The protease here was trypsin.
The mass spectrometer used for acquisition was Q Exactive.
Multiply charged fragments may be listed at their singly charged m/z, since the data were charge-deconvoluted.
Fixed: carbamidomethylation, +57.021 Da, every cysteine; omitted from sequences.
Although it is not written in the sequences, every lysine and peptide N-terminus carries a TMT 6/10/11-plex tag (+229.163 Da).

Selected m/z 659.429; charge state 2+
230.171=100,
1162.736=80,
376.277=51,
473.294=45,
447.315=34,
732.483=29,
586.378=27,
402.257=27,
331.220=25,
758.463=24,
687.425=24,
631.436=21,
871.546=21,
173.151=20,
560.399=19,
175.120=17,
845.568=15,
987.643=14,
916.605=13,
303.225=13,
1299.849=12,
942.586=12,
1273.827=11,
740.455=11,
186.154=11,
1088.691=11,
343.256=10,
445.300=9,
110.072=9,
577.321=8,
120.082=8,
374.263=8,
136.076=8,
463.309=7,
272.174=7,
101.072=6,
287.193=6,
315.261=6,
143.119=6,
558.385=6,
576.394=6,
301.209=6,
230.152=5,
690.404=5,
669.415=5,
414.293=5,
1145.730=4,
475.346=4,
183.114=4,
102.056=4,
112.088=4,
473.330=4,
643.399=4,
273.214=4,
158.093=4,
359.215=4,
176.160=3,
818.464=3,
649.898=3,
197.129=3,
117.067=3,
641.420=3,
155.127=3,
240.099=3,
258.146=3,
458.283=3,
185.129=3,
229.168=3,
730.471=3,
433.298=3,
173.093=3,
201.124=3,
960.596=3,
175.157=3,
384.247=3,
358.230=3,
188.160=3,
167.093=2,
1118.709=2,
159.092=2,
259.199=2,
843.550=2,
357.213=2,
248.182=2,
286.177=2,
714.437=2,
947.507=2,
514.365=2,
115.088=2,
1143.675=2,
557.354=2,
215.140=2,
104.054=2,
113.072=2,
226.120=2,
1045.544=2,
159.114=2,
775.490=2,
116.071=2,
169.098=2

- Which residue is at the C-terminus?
  K = lysine.

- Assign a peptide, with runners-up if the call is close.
  TAALTALAK - secure

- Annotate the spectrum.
  230.171 -> intact tag, 376.277 -> y1, 473.294 -> b3, 447.315 -> y2, 732.483 -> y5, 586.378 -> b4, 402.257 -> b2, 331.220 -> b1, 758.463 -> b6, 687.425 -> b5, 631.436 -> y4, 871.546 -> b7, 560.399 -> y3, 845.568 -> y6, 987.643 -> y8, 916.605 -> y7, 303.225 -> a1, 942.586 -> b8, 740.455 -> b6-18, 445.300 -> a3, 374.263 -> a2, 558.385 -> a4, 669.415 -> b5-18, 197.129 -> int. LT-18, 185.129 -> int. AL, 730.471 -> a6, 173.093 -> int. TA, 384.247 -> b2-18, 358.230 -> y5-17^2+, 843.550 -> a7, 357.213 -> int. AALT, 286.177 -> int. ALT, 215.140 -> int. LT

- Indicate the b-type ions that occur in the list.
  b1, b2, b3, b4, b5, b6, b7 and b8.

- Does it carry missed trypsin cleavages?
  Zero missed sites.